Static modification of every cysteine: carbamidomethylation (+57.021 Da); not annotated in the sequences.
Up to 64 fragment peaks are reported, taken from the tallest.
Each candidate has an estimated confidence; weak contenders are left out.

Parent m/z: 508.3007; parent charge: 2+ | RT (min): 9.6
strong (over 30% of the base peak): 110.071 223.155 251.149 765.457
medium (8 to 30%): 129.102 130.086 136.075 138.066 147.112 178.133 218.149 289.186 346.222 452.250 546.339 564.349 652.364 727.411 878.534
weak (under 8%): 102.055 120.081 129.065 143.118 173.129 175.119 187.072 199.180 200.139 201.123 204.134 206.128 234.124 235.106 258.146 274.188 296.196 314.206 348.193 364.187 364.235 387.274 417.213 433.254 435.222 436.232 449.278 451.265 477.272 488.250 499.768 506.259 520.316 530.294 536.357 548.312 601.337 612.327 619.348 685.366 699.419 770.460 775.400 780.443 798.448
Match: HILSLYAAK
Match probability: 0.99
Chemical formula: C48H78N12O12 | Error: +0.6 ppm | Intensity explained: 78% | Bond coverage: 8 of 8 | Neutral mass: 1014.587 Da | Order not fixed by the main ion series: none
Annotation:
m/z 223.155: a2
m/z 110.071: Imm-H
m/z 251.149: b2
m/z 129.102: y1-H2O
m/z 147.112: y1
m/z 218.149: y2
m/z 136.075: Imm-Y
m/z 878.534: y8
m/z 289.186: y3
m/z 130.086: y1-NH3
m/z 346.222: b3-H2O
m/z 564.349: b5
m/z 727.411: b6
m/z 452.250: y4
m/z 652.364: y6
m/z 546.339: b5-H2O
m/z 798.448: b7
m/z 296.196: internal ILS-H2O
m/z 435.222: y4-NH3
m/z 201.123: y2-NH3
m/z 200.139: y2-H2O
m/z 451.265: b4
m/z 364.235: b3
m/z 699.419: a6
m/z 364.187: internal SLY
m/z 314.206: internal ILS
m/z 433.254: b4-H2O
m/z 235.106: internal YA
m/z 548.312: y5-NH3
m/z 477.272: internal LSLY
m/z 536.357: a5
m/z 348.193: internal LYA
m/z 780.443: b7-H2O

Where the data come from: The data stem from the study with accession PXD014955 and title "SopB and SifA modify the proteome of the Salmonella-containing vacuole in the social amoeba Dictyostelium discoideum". The study's record names Dictyostelium discoideum and Salmonella enterica subsp. enterica serovar Typhimurium str. 14028S. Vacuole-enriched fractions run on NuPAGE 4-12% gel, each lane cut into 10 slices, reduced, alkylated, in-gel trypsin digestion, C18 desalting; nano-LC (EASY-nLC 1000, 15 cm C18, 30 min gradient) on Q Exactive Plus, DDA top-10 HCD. Sample details: fraction: gel slice 3. Proteolytic enzyme: trypsin. For these spectra the fragmentation method was HCD.